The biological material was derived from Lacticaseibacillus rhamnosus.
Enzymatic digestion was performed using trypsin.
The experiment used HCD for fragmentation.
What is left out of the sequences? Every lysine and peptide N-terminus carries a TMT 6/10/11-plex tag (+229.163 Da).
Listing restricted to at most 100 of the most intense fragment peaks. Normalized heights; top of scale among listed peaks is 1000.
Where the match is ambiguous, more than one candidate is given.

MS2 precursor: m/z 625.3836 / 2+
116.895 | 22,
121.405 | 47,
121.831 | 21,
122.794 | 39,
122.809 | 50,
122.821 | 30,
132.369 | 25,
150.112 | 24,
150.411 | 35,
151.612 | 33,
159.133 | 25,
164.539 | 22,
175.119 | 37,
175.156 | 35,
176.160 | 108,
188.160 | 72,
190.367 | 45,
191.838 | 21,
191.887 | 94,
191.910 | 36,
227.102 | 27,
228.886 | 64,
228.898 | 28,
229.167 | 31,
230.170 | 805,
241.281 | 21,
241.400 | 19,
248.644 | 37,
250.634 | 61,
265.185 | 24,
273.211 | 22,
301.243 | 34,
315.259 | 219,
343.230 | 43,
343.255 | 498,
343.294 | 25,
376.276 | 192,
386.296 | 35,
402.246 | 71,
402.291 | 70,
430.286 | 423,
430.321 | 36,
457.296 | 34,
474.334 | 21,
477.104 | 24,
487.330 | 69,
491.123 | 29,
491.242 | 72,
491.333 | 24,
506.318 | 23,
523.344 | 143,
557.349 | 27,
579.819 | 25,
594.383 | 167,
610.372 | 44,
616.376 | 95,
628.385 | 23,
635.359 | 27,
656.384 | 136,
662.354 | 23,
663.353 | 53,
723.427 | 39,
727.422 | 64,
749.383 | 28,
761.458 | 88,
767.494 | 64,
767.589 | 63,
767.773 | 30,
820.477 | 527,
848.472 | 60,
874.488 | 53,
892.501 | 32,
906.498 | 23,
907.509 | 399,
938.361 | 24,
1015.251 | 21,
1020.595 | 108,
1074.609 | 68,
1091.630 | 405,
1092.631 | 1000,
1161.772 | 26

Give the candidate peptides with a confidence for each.
LSPEAFK, near certain

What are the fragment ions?
376.28 [y1 +K]; 523.34 [y2 +F]; 594.38 [y3 +A]; 723.43 [y4 +E]; 820.48 [y5 +P]; 907.51 [y6 +S]; 343.26 [b1 +L]; 430.29 [b2 +S]; 656.38 [b4 +PE]; 727.42 [b5 +A]; 874.49 [b6 +F]; 506.32 [y2-NH3]; 315.26 [a1]; 402.29 [a2]; 628.39 [a4]; 616.38 [precursor-H2O++]; 230.17 [intact tag]

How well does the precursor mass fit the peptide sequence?
Taking 625.3815 as the calculated m/z, the error equals +3.4 ppm.

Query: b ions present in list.
b1, b2, b4, b5 and b6.

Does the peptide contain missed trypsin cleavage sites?
Missed sites: 0.

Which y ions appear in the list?
y1, y2, y3, y4, y5 and y6.